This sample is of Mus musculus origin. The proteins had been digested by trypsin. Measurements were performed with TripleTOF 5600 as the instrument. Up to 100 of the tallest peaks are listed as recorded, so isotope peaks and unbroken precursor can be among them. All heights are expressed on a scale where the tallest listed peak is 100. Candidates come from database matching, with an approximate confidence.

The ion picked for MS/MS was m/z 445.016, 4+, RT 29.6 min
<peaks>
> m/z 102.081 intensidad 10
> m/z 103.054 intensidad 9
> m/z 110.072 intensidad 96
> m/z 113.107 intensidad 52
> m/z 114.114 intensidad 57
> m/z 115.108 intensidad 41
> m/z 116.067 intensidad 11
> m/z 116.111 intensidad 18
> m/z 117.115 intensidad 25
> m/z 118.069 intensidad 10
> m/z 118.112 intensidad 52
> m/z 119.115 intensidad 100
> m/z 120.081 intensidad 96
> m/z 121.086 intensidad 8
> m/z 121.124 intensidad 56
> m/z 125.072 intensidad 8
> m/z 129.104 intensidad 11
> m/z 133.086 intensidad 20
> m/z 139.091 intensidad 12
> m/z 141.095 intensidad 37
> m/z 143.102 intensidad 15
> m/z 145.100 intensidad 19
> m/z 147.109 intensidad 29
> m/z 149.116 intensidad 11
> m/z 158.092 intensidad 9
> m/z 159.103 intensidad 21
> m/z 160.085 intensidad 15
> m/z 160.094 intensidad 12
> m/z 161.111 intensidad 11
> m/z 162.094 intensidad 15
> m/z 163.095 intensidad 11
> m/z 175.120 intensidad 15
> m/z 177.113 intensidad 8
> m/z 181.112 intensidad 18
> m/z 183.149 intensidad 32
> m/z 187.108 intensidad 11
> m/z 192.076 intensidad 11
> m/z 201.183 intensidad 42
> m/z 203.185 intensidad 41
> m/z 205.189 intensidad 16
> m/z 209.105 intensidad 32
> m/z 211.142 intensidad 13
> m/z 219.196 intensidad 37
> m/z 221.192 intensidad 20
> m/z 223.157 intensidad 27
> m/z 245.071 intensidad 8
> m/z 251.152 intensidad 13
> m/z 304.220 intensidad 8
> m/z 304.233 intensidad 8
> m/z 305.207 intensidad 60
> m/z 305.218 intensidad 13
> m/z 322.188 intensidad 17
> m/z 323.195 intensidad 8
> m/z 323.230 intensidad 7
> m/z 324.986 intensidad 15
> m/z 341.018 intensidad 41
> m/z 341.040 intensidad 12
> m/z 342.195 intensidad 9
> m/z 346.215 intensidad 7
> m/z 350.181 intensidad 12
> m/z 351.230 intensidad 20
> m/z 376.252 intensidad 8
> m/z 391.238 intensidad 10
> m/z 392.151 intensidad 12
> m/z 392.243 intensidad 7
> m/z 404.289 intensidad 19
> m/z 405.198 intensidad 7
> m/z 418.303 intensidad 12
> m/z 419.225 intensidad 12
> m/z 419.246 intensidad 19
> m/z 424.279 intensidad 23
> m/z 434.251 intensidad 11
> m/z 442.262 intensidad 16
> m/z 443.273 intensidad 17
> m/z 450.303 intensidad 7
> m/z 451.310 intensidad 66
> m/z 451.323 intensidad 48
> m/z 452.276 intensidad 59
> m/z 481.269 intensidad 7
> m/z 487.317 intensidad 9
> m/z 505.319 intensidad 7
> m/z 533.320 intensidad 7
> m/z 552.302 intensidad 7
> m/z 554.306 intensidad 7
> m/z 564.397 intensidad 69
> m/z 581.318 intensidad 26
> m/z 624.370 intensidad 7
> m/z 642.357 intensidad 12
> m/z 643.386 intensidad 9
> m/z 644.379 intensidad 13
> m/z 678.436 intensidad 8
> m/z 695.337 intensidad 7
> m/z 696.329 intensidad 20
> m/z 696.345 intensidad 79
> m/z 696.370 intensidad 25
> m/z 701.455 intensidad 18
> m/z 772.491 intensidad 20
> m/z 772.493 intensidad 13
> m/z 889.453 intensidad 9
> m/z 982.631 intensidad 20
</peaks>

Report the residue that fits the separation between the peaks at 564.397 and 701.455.
The gap amounts to 137.058; the matching residue is histidine (H) at residue mass 137.059.

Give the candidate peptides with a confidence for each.
[+304.2054]-FEDVPIAHIK[+304.2054] (firm, 99%)

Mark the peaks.
| m/z | ion |
|---|---|
| 451.310 | y(1) |
| 564.397 | y(2) |
| 701.455 | y(3) |
| 351.230 | y(3)++ |
| 772.493 | y(4) |
| 982.631 | y(6) |
| 452.276 | b(1) |
| 581.318 | b(2) |
| 696.345 | b(3) |
| 424.279 | a(1) |
| 110.072 | immonium H |
| 305.207 | intact tag |
| 113.107 | tag reporter |
| 114.114 | tag reporter |
| 115.108 | tag reporter |
| 116.111 | tag reporter |
| 117.115 | tag reporter |
| 118.112 | tag reporter |
| 119.115 | tag reporter |

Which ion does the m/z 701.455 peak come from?
The signal at m/z 701.455 corresponds to y(3), namely the last 3 residues (HIK), charge 1+.

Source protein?
Small ribosomal subunit protein uS11m (Mrps11, Q9DCA2), residues 77 to 86.